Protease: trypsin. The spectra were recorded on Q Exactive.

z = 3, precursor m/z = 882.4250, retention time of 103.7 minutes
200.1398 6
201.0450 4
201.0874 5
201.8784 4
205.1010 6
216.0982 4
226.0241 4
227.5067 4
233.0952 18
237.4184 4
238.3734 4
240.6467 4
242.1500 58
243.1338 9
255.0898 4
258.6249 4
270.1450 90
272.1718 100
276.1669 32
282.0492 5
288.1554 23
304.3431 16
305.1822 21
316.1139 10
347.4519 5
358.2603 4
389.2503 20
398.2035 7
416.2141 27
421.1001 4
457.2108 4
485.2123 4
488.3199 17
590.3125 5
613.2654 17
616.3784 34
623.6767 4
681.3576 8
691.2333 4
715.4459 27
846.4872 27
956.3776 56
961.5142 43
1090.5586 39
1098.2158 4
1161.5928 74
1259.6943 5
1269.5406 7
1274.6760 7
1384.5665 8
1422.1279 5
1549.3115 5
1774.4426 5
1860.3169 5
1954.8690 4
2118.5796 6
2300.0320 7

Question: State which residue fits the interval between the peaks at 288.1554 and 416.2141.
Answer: The gap is 128.0587, which matches glutamine (Q), residue mass 128.0586.

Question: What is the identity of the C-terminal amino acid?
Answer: That is arginine (R).

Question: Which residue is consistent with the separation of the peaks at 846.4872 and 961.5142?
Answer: Difference 115.0270, in line with aspartate (D) (residue mass 115.0269).

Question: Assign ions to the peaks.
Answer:
AE internal 201.0874
LQ internal 242.1500
b3-H2O 270.1450
y2 276.1669
b3 288.1554
AED internal 316.1139
y3 389.2503
b4-H2O 398.2035
b4 416.2141
y4 488.3199
PPASME internal 613.2654
y5 616.3784
b7 681.3576
y6 715.4459
y7 846.4872
y8 961.5142
y9 1090.5586
y10 1161.5928
y11 1274.6760

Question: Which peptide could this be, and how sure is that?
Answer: SSLQPPASMENNDIAEDMVQVLTR
P(correct): 99%

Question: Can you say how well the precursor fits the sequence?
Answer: The m/z calculates to 882.4230, so the error is +2.2 ppm.

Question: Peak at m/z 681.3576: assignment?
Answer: m/z 681.3576 corresponds to b7, i.e. the first 7 residues (SSLQPPA), charge 1+.